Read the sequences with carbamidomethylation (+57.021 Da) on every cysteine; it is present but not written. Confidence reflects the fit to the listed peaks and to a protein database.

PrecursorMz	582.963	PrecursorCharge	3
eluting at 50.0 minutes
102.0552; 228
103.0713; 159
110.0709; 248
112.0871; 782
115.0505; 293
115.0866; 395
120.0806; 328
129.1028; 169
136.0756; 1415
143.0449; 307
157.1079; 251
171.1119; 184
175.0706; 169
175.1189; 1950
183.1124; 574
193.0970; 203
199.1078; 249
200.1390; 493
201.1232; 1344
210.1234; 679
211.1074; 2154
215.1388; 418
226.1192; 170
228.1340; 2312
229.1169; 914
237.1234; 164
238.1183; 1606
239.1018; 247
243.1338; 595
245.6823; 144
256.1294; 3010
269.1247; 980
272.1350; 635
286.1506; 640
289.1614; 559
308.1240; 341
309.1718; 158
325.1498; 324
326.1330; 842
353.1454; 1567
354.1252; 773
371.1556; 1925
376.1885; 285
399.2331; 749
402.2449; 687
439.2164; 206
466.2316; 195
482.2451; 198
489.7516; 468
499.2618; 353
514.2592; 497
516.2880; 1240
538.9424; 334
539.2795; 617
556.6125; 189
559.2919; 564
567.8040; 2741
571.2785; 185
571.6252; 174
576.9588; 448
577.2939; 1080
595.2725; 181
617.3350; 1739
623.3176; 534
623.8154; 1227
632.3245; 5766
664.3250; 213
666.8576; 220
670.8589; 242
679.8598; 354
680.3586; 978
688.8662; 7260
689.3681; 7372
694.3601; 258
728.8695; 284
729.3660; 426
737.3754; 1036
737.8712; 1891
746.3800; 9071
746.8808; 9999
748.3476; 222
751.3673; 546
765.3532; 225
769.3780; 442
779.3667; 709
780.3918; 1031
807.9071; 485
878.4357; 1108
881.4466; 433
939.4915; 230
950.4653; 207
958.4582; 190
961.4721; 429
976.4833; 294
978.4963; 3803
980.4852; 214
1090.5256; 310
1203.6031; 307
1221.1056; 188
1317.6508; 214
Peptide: (+27.99)-NLDIERPTYTNLNR (leaning)
Neutral mass: 1745.867 Da
Labelled peaks:
mz,ion
175.1189,y1 +R
289.1614,y2 +N
402.2449,y3 +L
516.2880,y4 +N
617.3350,y5 +T
309.1718,y5(2+)
780.3918,y6 +Y
881.4466,y7 +T
978.4963,y8 +P
489.7516,y8(2+)
567.8040,y9(2+) +R
632.3245,y10(2+) +E
688.8662,y11(2+) +I
746.3800,y12(2+) +D
143.0449,b1 +(+27.99)-N
256.1294,b2 +L
371.1556,b3 +D
769.3780,b6 +IER
157.1079,y1-H2O
272.1350,y2-NH3
499.2618,y4-NH3
961.4721,y8-NH3
559.2919,y9-NH3(2+)
623.3176,y10-H2O(2+)
623.8154,y10-NH3(2+)
679.8598,y11-H2O(2+)
680.3586,y11-NH3(2+)
737.3754,y12-H2O(2+)
737.8712,y12-NH3(2+)
238.1183,b2-H2O
239.1018,b2-NH3
353.1454,b3-H2O
354.1252,b3-NH3
466.2316,b4-H2O
595.2725,b5-H2O
751.3673,b6-H2O
376.1885,b6-H2O(2+)
950.4653,b8-NH3
115.0505,a1
228.1340,a2
576.9588,precursor-H2O(3+)
171.1119,internal PT-CO
199.1078,internal PT
201.1232,internal LD-CO
215.1388,internal IE-CO
229.1169,internal LD
243.1338,internal IE
286.1506,internal ER
399.2331,internal IER
514.2592,internal DIER
102.0552,immonium E
112.0871,immonium R-NH3
136.0756,immonium Y
689.3681,y11(2+)+i
746.8808,y12(2+)+i

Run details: Organisms in this study: Mus musculus and Rattus norvegicus. Enzyme: trypsin.